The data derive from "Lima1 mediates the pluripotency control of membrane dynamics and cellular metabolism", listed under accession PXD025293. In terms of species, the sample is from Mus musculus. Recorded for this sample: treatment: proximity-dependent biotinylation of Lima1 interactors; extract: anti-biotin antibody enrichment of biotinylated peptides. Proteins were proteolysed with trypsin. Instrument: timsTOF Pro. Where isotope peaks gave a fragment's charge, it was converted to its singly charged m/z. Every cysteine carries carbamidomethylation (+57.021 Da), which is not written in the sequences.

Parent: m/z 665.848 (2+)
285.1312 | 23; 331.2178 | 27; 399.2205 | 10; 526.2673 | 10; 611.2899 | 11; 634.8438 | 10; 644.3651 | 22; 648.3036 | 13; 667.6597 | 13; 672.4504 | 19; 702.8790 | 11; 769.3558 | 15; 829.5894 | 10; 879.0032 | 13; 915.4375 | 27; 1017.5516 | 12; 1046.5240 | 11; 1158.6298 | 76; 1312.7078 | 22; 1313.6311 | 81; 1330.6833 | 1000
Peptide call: GDLIFNQPDRR
Conf.: 0.80
Neutral mass: 1329.681 Da
Explained peaks: y2 (331.2178) | y9 (1158.6298) | b4 (399.2205) | y4-NH3 (526.2673) | y7-NH3 (915.4375) | parent (1330.6833)